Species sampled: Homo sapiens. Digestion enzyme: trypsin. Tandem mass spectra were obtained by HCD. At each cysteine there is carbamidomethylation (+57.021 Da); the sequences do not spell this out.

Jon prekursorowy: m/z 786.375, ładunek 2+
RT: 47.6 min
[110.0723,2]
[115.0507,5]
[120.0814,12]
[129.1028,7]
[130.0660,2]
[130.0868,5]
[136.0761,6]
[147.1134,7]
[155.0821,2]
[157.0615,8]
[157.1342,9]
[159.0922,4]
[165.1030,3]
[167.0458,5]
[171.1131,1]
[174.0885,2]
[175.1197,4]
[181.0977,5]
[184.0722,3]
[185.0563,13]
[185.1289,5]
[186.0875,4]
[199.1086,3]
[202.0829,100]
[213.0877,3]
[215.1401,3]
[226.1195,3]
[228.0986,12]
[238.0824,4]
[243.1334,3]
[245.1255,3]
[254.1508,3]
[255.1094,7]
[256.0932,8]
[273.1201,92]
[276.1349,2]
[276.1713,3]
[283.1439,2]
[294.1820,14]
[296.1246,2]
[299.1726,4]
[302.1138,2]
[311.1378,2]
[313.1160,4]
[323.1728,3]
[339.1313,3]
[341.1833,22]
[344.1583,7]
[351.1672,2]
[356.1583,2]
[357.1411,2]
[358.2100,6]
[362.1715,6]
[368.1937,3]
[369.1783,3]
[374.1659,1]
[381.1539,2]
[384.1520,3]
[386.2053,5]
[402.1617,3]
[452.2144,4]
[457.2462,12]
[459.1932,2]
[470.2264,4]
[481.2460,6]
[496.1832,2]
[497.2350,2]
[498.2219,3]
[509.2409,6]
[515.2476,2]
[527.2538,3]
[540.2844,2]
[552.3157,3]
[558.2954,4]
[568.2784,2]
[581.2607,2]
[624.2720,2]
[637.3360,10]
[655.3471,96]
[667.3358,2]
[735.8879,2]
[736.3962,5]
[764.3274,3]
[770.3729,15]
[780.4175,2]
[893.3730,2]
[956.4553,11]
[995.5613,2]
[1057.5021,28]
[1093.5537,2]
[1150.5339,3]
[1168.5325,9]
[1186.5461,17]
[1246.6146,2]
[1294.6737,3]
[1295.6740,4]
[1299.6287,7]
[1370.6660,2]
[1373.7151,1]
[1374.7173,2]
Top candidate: SNALETWDPTYFK
Conf.: confident
Modifications: none
Calculated monoisotopic mass: 1570.7304 Da
Intensity explained: 77%
Bond coverage: 11 of 12
From protein: P2X purinoceptor 6 (P2RX6, O15547)
Residues: 214-226
Assignments: Imm-F = 120.0814; y1-H2O = 129.1028; y1-NH3 = 130.0868; Imm-Y = 136.0761; y1 = 147.1134; int(AL-CO) = 157.1342; Imm-W = 159.0922; int(PT-CO) = 171.1131; a2 = 174.0885; int(PT-H2O) = 181.0977; b2-H2O = 184.0722; b2-NH3 = 185.0563; int(AL) = 185.1289; int(NA) = 186.0875; int(PT) = 199.1086; b2 = 202.0829; int(DP) = 213.0877; int(LE-CO) = 215.1401; int(LE) = 243.1334; a3 = 245.1255; b3-H2O = 255.1094; b3-NH3 = 256.0932; b3 = 273.1201; y2-H2O = 276.1713; int(YF-CO) = 283.1439; y2 = 294.1820; int(NAL) = 299.1726; int(WD) = 302.1138; int(YF) = 311.1378; a4 = 358.2100; int(PTY) = 362.1715; b4-H2O = 368.1937; b4-NH3 = 369.1783; b4 = 386.2053; y3 = 457.2462; b5-H2O = 497.2350; b5-NH3 = 498.2219; int(PTYF) = 509.2409; b5 = 515.2476; y4-H2O = 540.2844; y4 = 558.2954; y5-H2O = 637.3360; y5 = 655.3471; y6 = 770.3729; y7 = 956.4553; y8 = 1057.5021; y9-H2O = 1168.5325; y9 = 1186.5461; y10 = 1299.6287; y11 = 1370.6660